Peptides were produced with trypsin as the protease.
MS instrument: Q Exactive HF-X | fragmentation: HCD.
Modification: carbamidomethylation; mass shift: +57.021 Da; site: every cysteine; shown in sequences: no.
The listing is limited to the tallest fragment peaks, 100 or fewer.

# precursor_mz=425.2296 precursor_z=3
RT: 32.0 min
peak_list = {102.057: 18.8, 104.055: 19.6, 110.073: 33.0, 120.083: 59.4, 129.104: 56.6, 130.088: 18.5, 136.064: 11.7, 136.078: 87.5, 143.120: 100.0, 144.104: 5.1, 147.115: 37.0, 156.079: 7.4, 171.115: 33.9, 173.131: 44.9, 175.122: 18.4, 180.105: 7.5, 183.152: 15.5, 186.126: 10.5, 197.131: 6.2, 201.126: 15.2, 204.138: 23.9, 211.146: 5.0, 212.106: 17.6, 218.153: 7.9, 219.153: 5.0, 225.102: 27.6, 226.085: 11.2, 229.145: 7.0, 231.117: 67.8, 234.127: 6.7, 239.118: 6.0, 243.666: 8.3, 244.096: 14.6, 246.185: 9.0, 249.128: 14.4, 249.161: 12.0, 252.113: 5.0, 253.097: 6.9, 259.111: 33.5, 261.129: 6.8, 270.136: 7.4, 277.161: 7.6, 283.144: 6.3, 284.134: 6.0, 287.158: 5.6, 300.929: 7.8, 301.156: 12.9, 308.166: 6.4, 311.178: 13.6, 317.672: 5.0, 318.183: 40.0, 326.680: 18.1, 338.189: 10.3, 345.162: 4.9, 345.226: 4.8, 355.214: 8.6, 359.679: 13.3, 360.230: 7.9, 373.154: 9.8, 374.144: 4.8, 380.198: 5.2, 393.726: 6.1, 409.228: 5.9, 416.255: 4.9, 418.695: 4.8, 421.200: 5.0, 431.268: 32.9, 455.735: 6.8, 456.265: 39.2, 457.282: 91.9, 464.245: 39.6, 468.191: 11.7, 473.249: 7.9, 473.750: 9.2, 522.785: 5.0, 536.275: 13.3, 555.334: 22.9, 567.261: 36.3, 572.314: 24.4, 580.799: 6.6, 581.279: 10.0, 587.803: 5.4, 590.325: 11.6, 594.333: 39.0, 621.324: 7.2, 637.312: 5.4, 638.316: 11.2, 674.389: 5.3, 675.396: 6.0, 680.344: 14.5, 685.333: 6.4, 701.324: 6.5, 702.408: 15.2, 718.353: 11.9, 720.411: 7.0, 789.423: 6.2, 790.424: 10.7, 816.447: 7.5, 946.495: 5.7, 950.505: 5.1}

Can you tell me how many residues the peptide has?
Its length is 11 residues.

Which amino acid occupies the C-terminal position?
The residue is lysine (K).

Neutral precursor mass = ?
In daltons, 1272.667, from (m/z − 1.00728) × 3.

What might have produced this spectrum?
VSHNELYINGK
Est. probability: 0.99

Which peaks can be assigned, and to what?
imm. E at 102.057, imm. H at 110.073, y1-H2O at 129.104, y1-NH3 at 130.088, imm. Y at 136.078, y1 at 147.115, y2-H2O at 186.126, y2 at 204.138, b5++ at 284.134, y3-NH3 at 301.156, y3 at 318.183, y4 at 431.268, internal-SHNE at 468.191, b5 at 567.261, y10++ at 587.803, y5 at 594.333, b6 at 680.344, y8 at 950.505